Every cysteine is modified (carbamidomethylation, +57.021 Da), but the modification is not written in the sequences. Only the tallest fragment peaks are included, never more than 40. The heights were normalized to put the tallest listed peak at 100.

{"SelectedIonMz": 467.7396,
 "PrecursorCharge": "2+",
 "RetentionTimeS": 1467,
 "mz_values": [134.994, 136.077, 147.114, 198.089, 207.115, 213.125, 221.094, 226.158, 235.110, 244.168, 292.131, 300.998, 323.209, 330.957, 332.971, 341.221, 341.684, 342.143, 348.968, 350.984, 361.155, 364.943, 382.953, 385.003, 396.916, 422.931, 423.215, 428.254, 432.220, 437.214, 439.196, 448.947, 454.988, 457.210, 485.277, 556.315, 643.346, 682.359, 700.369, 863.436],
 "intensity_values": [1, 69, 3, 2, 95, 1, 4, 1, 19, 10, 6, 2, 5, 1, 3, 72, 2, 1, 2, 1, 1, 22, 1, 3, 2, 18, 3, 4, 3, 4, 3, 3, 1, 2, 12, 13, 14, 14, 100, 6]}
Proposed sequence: AYGSAGSPPK, 99%
PTMs: none
Elemental formula: C41H63N11O14
Precursor error: +9.7 ppm
Bonds covered: 9 of 9
Protein's organism: Homo sapiens
Precursor neutral mass: 933.465 Da
Order not fixed by the main ion series: none
Interpreted peaks: 147.114 -> y1, 244.168 -> y2, 341.221 -> y3, 428.254 -> y4, 485.277 -> y5, 556.315 -> y6, 643.346 -> y7, 700.369 -> y8, 863.436 -> y9, 432.220 -> y9 2+, 235.110 -> b2, 292.131 -> b3, 226.158 -> y2-H2O, 323.209 -> y3-H2O, 682.359 -> y8-H2O, 341.684 -> y8-H2O 2+, 423.215 -> y9-H2O 2+, 361.155 -> b4-H2O, 207.115 -> a2, 221.094 -> YG internal, 136.077 -> Y immonium

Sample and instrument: The biological source of the sample is Homo sapiens. The experiment used HCD for fragmentation.